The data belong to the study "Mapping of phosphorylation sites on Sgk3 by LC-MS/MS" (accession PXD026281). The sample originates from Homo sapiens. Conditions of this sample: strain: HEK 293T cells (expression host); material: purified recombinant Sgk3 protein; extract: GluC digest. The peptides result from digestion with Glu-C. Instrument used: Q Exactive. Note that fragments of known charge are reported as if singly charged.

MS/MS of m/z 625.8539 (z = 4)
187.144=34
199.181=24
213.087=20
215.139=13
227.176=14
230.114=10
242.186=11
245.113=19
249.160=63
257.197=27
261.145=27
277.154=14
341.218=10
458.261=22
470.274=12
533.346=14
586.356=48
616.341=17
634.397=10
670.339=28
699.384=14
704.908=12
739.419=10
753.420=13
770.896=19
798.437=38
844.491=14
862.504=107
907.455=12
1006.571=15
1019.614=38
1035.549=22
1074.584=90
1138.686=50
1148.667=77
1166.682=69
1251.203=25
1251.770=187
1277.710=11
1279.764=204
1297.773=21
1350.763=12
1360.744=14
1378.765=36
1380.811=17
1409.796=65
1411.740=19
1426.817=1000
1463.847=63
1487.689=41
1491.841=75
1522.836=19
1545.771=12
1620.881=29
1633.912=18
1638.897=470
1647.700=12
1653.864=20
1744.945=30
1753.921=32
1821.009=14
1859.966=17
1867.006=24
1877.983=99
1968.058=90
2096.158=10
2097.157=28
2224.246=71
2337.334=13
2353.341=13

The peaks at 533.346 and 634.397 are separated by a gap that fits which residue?
With a residue mass of 101.048, threonine (T) matches the gap of 101.051.

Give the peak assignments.
261.15 y2 +LE | 1426.82 y12 | 1638.90 y14 +PD | 1753.92 y15 +D | 1867.01 y16 +L | 1968.06 y17 +T | 2096.16 y18 +K | 699.38 y18^3 | 2224.25 y19 +K | 2337.33 y20 +L | 277.15 b2 +YL | 533.35 b4 +KK | 634.40 b5 +T | 862.50 b7 +LD | 1074.58 b9 +PD | 2353.34 b20 | 1409.80 y12-17 | 704.91 y12-18^2 | 1620.88 y14-18 | 844.49 b7-18 | 249.16 a2 | 187.14 internal-TL-28 | 213.09 internal-DP | 215.14 internal-TL | 242.19 internal-LK | 257.20 internal-KK | 458.26 internal-KTLD

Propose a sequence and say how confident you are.
YLKKTLDPDPAIRRPAEKFLE
Match confidence: almost certain, 99%